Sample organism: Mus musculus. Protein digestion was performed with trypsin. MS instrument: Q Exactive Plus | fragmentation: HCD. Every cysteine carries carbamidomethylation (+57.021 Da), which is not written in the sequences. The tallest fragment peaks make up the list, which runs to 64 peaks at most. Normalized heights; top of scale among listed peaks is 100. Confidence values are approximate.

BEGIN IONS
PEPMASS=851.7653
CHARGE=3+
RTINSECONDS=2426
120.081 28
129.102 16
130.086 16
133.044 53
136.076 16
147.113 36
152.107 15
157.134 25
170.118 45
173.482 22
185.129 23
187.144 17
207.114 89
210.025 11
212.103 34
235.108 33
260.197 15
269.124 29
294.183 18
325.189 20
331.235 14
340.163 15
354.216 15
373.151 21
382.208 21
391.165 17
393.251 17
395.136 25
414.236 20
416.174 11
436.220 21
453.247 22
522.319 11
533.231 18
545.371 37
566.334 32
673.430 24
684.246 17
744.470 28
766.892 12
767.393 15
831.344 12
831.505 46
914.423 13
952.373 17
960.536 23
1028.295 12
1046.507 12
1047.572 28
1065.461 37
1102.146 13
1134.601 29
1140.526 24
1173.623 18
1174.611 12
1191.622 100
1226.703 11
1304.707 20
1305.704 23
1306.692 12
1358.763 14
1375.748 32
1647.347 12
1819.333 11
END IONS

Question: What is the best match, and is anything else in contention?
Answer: SFCSMAGPNLIAIGSSESAQK[hydroxyisobutyryl]ALK
Confidence in the match: 90%

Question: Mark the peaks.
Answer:
147.113  y1+
260.197  y2+
331.235  y3+
545.371  y4+
673.430  y5+
744.470  y6+
831.505  y7+
960.536  y8+
1047.572  y9+
1134.601  y10+
1191.622  y11+
1304.707  y12+
1375.748  y13+
235.108  b2+
395.136  b3+
684.246  b6+
952.373  b9+
1065.461  b10+
129.102  y1-H2O+
130.086  y1-NH3+
1173.623  y11-H2O+
1174.611  y11-NH3+
207.114  a2+
157.134  IA-CO internal
185.129  IA internal
212.103  PN internal
269.124  GPN internal
325.189  PNL internal
340.163  AGPN internal
382.208  GPNL internal
414.236  AQK[hydroxyisobutyryl] internal
120.081  immonium F
133.044  immonium C(cam)
1305.704  y12+ iso1